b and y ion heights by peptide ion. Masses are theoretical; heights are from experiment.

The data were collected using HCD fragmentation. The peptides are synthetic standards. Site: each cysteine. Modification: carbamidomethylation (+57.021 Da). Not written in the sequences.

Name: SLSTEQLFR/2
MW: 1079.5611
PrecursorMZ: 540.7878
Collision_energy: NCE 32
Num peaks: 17
175.119 10 y1
201.123 29 b2
282.169 1 y4++
288.155 4 b3
322.187 9 y2
346.690 1 y5++
389.203 1 b4
397.214 1 y6++
435.271 8 y3
440.730 1 y7++
518.246 1 b5
563.330 18 y4
692.373 19 y5
759.388 1 b7
793.420 22 y6
880.452 100 y7
993.536 1 y8

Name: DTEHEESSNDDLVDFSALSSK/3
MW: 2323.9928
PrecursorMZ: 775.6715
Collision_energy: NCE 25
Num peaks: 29
147.113 4 y1
217.082 2 b2
234.145 6 y2
321.177 17 y3
370.203 2 y7++
434.261 7 y4
477.251 5 y9++
505.298 8 y5
515.191 4 b9++
533.793 2 y10++
572.705 8 b10++
592.330 18 y6
612.226 4 b5
630.218 43 b11++
686.760 28 b12++
736.295 8 b13++
739.398 25 y7
741.269 12 b6
793.808 3 b14++
828.301 9 b7
854.425 100 y8
915.333 3 b8
953.494 54 y9
1029.376 3 b9
1066.578 7 y10
1144.402 4 b10
1181.605 6 y11
1259.429 39 b11
1372.514 18 b12

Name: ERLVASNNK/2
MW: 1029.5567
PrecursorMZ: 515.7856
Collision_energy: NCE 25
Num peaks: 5
147.113 100 y1
261.156 30 y2
373.214 11 y7++
770.416 53 b7
884.458 10 b8

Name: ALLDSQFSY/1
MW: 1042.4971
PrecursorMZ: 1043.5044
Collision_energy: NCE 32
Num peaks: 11
182.081 13 y1
185.128 100 b2
269.113 29 y2
298.213 41 b3
413.239 61 b4
416.182 19 y3
500.271 38 b5
544.240 5 y4
628.330 31 b6
775.398 23 b7
862.430 6 b8

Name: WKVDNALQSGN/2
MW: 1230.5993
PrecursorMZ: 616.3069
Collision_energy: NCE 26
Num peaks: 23
133.061 100 y1
190.082 44 y2
277.114 79 y3
315.182 18 b2
357.682 2 b6++
405.173 49 y4
414.250 9 b3
478.253 10 b8++
518.257 22 y5
521.769 7 b9++
529.277 14 b4
550.280 4 b10++
589.294 8 y6
643.320 9 b5
703.337 5 y7
714.357 36 b6
818.364 2 y8
827.441 67 b7
917.432 10 y9
955.500 90 b8
1042.532 33 b9
1045.527 9 y10
1099.553 34 b10

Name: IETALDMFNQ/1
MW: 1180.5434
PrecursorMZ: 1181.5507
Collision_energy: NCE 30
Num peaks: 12
147.076 30 y1
243.134 70 b2
261.119 79 y2
344.182 67 b3
408.188 30 y3
415.219 100 b4
528.303 21 b5
539.228 11 y4
643.330 79 b6
774.370 29 b7
921.439 15 b8
1035.482 9 b9

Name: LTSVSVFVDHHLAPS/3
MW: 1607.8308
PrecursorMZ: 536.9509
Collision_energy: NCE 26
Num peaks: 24
106.050 2 y1
203.103 100 y2
215.139 24 b2
274.140 10 y3
302.171 1 b3
401.239 1 b4
488.271 1 b5
511.756 1 y9++
524.283 1 y5
561.291 5 y10++
604.807 8 y11++
611.814 5 b11++
654.341 7 y12++
661.342 2 y6
668.356 5 b12++
697.857 41 y13++
703.875 15 b13++
748.381 21 y14++
776.369 3 y7
875.437 2 y8
1022.505 4 y9
1121.574 3 y10
1208.606 2 y11
1222.621 1 b11

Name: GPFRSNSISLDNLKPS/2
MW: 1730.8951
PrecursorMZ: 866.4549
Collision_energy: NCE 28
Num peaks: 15
203.103 100 y2
331.198 11 y3
587.796 10 b11++
644.818 13 b12++
659.326 4 b6
701.360 20 b13++
746.358 5 b7
813.934 9 b15++
837.944 6 y15++
859.442 16 b8
946.474 7 b9
1059.558 5 b10
1174.585 14 b11
1288.628 13 b12
1401.712 33 b13

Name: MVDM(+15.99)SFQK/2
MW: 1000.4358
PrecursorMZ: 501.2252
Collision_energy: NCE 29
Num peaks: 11
147.113 15 y1
231.116 23 b2
275.171 11 y2
346.143 5 b3
422.240 8 y3
435.705 4 y7++
509.272 11 y4
580.211 1 b5
656.307 17 y5
771.334 100 y6
870.403 38 y7